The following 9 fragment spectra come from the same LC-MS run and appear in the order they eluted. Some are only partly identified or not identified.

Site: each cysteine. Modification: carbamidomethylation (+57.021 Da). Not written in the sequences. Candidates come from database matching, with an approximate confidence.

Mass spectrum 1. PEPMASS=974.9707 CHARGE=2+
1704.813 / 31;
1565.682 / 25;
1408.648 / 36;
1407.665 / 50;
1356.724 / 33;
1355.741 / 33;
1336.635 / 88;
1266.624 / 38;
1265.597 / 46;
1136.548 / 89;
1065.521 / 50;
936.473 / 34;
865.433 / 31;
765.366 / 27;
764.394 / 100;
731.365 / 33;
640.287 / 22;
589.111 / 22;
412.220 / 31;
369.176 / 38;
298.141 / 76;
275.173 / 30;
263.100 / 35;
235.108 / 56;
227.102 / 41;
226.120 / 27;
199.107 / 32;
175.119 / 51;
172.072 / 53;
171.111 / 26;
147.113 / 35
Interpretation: DKPEAAAEAEATPELSYR selected as M+1
P(correct): 99%
Theoretical neutral mass: 1946.9222 Da | Intensity explained: 61% | Bonds covered: 10 of 17 | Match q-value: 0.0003 | Observed mass: 1947.927 Da (M+1 peak)
Fragment matches: 175.119: y(1) +R, 764.394: y(6), 865.433: y(7) +T, 936.473: y(8) +A, 1065.521: y(9) +E, 1136.548: y(10) +A, 1265.597: y(11) +E, 1336.635: y(12) +A, 1407.665: y(13) +A, 1704.813: y(16) +PEA, 226.120: b(2)-H2O, 227.102: b(2)-NH3, 171.111: internal-TP-CO, 199.107: internal-TP, 298.141: internal-PEA, 369.176: internal-PEAA

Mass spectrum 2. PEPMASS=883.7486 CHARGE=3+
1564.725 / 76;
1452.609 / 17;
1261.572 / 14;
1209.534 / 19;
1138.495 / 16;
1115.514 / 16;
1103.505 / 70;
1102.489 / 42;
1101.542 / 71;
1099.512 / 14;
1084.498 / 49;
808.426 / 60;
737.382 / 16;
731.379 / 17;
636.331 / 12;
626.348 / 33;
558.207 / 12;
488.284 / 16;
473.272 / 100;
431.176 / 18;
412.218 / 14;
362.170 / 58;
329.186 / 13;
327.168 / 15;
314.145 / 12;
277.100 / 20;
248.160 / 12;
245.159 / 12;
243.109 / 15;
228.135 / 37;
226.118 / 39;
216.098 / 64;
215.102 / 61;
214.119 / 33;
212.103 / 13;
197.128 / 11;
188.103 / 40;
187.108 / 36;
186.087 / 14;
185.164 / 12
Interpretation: IGGQADEYGADALERM[+15.9949]FATYPQTK selected as M+1
P(correct): 90%
Theoretical neutral mass: 2647.2224 Da | Intensity explained: 32% | Bonds covered: 7 of 23 | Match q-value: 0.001 | Observed mass: 2648.224 Da (M+1 peak)
Fragment matches: 248.160: y(2) +TK, 473.272: y(4) +PQ, 636.331: y(5) +Y, 737.382: y(6) +T, 808.426: y(7) +A, 228.135: b(3) +IGG, 1261.572: b(13), 1102.489: y(19)-H2O(2+), 243.109: internal-GGQ, 314.145: internal-GGQA, 327.168: internal-PQT, 362.170: internal-TYP

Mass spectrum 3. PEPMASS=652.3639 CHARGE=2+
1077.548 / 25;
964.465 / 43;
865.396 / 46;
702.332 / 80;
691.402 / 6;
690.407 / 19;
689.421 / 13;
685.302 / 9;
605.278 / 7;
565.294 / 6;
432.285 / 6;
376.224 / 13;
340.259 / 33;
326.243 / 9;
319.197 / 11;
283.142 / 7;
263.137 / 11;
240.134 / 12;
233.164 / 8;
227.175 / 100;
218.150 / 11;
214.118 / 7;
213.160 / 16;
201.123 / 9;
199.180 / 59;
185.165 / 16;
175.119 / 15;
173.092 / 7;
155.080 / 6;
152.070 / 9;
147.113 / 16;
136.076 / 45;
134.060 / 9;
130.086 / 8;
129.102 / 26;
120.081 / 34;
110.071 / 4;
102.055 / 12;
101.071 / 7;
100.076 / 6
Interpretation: IILVTDSN[+0.9840]KDGK
P(correct): 35%
Not ruled out: something else (prob. 65%)
Observed mass: 1302.713 Da
Fragment matches: 147.113: y(1) +K, 865.396: y(8), 964.465: y(9) +V, 1077.548: y(10) +L, 227.175: b(2) +II, 340.259: b(3) +L, 129.102: y(1)-H2O, 130.086: y(1)-NH3, 199.180: a(2), 185.165: internal-LV-CO, 201.123: internal-VT, 213.160: internal-LV, 326.243: internal-ILV

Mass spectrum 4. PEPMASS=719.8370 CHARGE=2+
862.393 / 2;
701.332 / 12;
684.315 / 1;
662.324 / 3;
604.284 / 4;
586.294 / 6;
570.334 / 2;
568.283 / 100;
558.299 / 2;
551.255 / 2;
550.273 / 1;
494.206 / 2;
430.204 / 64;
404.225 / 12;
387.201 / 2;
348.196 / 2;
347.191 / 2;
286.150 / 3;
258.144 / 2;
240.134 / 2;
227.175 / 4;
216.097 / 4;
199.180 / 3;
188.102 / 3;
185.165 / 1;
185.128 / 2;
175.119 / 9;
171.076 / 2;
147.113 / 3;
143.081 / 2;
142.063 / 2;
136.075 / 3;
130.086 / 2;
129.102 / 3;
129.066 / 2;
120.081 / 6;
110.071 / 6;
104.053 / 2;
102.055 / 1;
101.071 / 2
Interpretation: LAMFNPDVSW[+15.9949]DK
P(correct): 25%
Not ruled out: something else (prob. 75%)
Observed mass: 1437.659 Da
Fragment matches: 147.113: y(1) +K, 551.255: y(4) +SW[+15.9949]D, 862.393: y(7) +PDV, 185.128: b(2) +LA, 129.102: y(1)-H2O, 130.086: y(1)-NH3, 104.053: immonium M, 120.081: immonium F

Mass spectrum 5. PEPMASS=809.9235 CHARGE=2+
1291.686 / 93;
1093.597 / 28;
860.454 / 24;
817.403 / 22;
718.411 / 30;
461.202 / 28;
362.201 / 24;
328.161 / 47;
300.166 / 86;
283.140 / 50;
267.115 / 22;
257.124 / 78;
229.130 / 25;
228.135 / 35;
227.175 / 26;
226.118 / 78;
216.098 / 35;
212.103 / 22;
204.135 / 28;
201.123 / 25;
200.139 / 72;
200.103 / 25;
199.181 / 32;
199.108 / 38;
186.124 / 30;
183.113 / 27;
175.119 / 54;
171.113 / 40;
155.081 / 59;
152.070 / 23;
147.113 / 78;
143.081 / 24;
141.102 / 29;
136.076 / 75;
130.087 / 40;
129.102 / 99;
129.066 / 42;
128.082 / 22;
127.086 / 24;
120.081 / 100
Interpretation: GAAGAPTFN[+0.9840]ITAAITNK
P(correct): 90%
Theoretical neutral mass: 1617.8362 Da | Intensity explained: 52% | Bonds covered: 8 of 16 | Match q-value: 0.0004 | Observed mass: 1617.832 Da
Fragment matches: 147.113: y(1) +K, 362.201: y(3) +TN, 718.411: y(7), 1093.597: y(10) +FN[+0.9840]I, 1291.686: y(12) +PT, 129.066: b(2) +GA, 200.103: b(3) +A, 257.124: b(4) +G, 328.161: b(5) +A, 129.102: y(1)-H2O, 130.087: y(1)-NH3, 229.130: a(4), 300.166: a(5), 226.118: internal-GAP, 461.202: internal-PTFN[+0.9840], 120.081: immonium F

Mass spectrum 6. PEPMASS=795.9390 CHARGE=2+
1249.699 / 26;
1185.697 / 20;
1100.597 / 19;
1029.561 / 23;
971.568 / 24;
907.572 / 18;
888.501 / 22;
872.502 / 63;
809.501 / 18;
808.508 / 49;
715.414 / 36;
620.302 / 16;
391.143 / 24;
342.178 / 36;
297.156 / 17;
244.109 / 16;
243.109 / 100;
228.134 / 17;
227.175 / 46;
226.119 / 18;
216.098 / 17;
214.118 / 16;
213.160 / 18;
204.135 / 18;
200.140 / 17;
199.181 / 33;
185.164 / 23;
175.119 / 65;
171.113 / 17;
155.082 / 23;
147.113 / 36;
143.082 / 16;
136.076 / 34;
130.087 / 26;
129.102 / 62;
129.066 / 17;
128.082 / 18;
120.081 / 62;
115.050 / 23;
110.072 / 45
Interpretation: not identified
Observed mass: 1589.863 Da

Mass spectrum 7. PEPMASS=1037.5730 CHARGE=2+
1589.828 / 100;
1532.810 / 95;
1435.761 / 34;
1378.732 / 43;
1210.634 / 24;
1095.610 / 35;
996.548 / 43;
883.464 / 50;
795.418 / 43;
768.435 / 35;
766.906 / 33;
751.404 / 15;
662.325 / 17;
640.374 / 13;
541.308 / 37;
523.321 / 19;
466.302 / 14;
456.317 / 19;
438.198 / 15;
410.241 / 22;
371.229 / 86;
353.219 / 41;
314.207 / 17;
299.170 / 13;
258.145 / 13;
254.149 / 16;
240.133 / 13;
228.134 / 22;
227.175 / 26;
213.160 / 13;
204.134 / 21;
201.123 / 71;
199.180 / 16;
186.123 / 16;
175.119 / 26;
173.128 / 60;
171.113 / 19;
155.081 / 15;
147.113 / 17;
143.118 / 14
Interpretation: TVLGIGPGPADVIDQVSGHLK selected as M+1
P(correct): 99%
Theoretical neutral mass: 2072.1266 Da | Intensity explained: 75% | Bonds covered: 15 of 20 | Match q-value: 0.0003 | Observed mass: 2073.131 Da (M+1 peak)
Fragment matches: 147.113: y(1) +K, 541.308: y(5), 640.374: y(6) +V, 768.435: y(7) +Q, 883.464: y(8) +D, 996.548: y(9) +I, 1095.610: y(10) +V, 1210.634: y(11) +D, 1378.732: y(13) +PA, 1435.761: y(14) +G, 766.906: y(15)(2+) +P, 1589.828: y(16) +G, 795.418: y(16)(2+), 201.123: b(2) +TV, 314.207: b(3) +L, 371.229: b(4) +G, 751.404: y(7)-NH3, 353.219: b(4)-H2O, 466.302: b(5)-H2O, 523.321: b(6)-H2O, 173.128: a(2), 143.118: internal-LG-CO, 155.081: internal-GP, 171.113: internal-LG, 213.160: internal-VL, 228.134: internal-QV, 438.198: internal-PGPAD

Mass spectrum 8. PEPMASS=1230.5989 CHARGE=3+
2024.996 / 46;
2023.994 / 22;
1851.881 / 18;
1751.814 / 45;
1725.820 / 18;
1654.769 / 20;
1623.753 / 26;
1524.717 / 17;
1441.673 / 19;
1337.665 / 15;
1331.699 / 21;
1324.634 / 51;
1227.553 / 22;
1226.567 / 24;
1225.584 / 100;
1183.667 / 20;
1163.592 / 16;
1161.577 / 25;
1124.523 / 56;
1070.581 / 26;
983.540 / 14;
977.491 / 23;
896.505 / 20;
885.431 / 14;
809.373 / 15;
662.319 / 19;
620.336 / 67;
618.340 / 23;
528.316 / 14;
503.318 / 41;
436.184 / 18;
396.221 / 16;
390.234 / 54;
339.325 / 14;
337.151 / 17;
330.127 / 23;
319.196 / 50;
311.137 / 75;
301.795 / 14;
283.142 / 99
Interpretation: YFVSSGSVSVHADSTVQVLAEEAVTM[+15.9949]DMLDLATAK selected as M+2
P(correct): 80%
Not ruled out: YFVSSGSVSVHADSTVQVLAEEAVTMDM[+15.9949]LDLATAK selected as M+2 (prob. 10%)
Too few site-determining ions to place the modification firmly.
Observed mass: 3688.775 Da (M+2 peak)
Fragment matches for the leading candidate: 319.196: y(3) +TAK, 390.234: y(4) +A, 503.318: y(5) +L, 618.340: y(6) +D, 977.491: y(9) +DML, 1124.523: y(10) +M[+15.9949], 1225.584: y(11) +T, 1324.634: y(12) +V, 311.137: b(2) +YF, 1623.753: b(16), 1751.814: b(17) +Q, 1161.577: y(11)-CH4SO, 809.373: b(8)-H2O, 283.142: a(2), 330.127: internal-AEE

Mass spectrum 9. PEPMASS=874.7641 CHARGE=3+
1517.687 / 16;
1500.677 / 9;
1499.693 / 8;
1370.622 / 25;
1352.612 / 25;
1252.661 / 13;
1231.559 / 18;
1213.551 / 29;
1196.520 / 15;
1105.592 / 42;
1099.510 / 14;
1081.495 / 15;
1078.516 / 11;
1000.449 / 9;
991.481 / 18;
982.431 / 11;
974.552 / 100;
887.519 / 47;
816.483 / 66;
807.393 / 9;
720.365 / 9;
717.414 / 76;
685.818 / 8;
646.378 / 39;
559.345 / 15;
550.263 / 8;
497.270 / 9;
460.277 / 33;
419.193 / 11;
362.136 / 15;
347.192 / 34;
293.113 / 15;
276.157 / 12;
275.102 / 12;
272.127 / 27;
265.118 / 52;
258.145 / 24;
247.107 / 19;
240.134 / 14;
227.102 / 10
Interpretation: EYSPEVHSAVDK[+27.9949]FMSAVASVLAEK
P(correct): 90%
Theoretical neutral mass: 2621.2683 Da | Intensity explained: 82% | Bonds covered: 13 of 23 | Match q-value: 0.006 | Observed mass: 2621.270 Da
Fragment matches: 276.157: y(2) +EK, 347.192: y(3) +A, 460.277: y(4) +L, 559.345: y(5) +V, 646.378: y(6) +S, 717.414: y(7) +A, 816.483: y(8) +V, 887.519: y(9) +A, 974.552: y(10) +S, 1105.592: y(11) +M, 1252.661: y(12) +F, 293.113: b(2) +EY, 1099.510: b(10), 1370.622: b(12) +DK[+27.9949], 685.818: b(12)(2+), 1517.687: b(13) +F, 258.145: y(2)-H2O, 275.102: b(2)-H2O, 362.136: b(3)-H2O, 982.431: b(9)-H2O, 1081.495: b(10)-H2O, 1196.520: b(11)-H2O, 1352.612: b(12)-H2O, 1499.693: b(13)-H2O, 1500.677: b(13)-NH3, 265.118: a(2), 227.102: internal-PE, 419.193: internal-DK[+27.9949]F, 550.263: internal-PEVHS

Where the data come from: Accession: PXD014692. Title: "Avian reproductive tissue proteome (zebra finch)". organism=Taeniopygia guttata. Conditions of this sample: run type: fraction series; extract: RIPA buffer protein extract, SDS-PAGE in-gel tryptic digest. Enzyme used for proteolysis: trypsin. Spectra were acquired by HCD fragmentation; the instrument was Q Exactive.